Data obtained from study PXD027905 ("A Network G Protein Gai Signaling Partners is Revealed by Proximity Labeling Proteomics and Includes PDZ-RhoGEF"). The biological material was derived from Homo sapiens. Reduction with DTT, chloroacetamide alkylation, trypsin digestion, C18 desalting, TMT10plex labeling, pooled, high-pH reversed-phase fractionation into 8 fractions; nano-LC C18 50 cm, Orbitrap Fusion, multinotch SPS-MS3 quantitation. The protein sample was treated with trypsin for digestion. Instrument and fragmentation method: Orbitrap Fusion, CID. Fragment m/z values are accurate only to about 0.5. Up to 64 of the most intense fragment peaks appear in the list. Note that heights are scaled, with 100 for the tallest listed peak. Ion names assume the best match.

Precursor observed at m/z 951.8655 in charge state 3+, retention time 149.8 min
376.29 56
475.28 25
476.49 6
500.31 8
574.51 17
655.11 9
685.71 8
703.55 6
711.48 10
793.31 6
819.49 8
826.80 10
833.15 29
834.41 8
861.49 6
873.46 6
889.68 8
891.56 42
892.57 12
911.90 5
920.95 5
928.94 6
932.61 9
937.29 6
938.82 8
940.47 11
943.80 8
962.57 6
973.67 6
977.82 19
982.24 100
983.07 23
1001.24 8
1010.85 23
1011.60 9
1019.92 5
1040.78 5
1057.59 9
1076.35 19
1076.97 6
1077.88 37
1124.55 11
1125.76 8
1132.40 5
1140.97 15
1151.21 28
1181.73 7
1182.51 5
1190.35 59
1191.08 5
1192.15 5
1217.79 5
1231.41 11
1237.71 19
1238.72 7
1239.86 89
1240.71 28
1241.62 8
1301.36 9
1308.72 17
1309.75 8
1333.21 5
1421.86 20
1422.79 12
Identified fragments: 376.29 [y1 +K(tmt)]; 475.28 [y2 +V]; 574.51 [y3 +V]; 703.55 [y4 +E]; 834.41 [y5 +M]; 891.56 [y6 +G]; 962.57 [y7 +A]; 1124.55 [b7]; 1237.71 [b8 +L]; 1308.72 [b9 +A]; 1421.86 [b10 +L]; 711.48 [b10(2+)]; 833.15 [b12(2+) +NE]; 889.68 [b13(2+) +L]; 982.24 [b15(2+) +NA]; 1010.85 [b16(2+) +G]; 1076.35 [b17(2+) +M]; 1140.97 [b18(2+) +E]; 1190.35 [b19(2+) +V]; 1239.86 [b20(2+) +V]; 873.46 [y6-H2O]; 892.57 [y6 M+1]; 1238.72 [b8 M+1]; 1309.75 [b9 M+1]; 1422.79 [b10 M+1]
Match: (tmt)-LFTQEYILALNELNAGMEVVK(tmt)
Posterior probability: 99%
Elemental formula: C125[13C]8H215N27[15N]2O37S; Calculated monoisotopic mass: 2852.5763 Da; Mass error: -0.6 ppm; Bond coverage: 13 of 20; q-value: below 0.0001; Protein: C-Maf-inducing protein (CMIP, Q8IY22); Position in protein: 285-305; Species: Homo sapiens; Neutral mass: 2852.575 Da; Order taken from the database: L1-I7, N11-E12